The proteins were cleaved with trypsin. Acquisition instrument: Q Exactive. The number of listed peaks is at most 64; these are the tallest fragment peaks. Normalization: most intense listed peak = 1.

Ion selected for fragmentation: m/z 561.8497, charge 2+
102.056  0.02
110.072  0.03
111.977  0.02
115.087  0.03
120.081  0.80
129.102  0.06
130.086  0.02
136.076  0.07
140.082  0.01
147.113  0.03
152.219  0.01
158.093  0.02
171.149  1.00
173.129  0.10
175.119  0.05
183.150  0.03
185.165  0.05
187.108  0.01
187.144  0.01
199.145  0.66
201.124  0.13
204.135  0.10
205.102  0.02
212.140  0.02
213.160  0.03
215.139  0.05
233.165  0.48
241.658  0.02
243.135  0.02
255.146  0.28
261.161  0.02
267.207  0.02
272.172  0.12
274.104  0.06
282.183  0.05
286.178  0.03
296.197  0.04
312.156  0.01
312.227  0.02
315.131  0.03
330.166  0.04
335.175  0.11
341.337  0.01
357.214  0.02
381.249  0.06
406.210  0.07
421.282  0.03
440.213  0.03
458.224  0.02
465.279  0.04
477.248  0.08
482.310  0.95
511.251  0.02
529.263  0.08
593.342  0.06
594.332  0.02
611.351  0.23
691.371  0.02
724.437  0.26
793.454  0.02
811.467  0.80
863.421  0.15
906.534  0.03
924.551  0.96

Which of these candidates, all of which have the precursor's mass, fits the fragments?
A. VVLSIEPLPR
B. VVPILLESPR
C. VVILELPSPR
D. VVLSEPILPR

Answer A: VVLSIEPLPR.

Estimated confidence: 99%
Annotated peaks:
y1+ 175.119
y2+ 272.172
y4+ 482.310
y5+ 611.351
y6+ 724.437
y7+ 811.467
y8+ 924.551
b2+ 199.145
b3+ 312.227
y1-NH3+ 158.093
y2-NH3+ 255.146
y4-NH3+ 465.279
y5-H2O+ 593.342
y5-NH3+ 594.332
y7-H2O+ 793.454
y8-H2O+ 906.534
b4-H2O+ 381.249
a2+ 171.149
int LS-CO 173.129
int VL-CO 185.165
int LS 201.124
int VL 213.160
int IE-CO 215.139
int IE 243.135
int SIE-H2O 312.156
int SIE 330.166
immonium E 102.056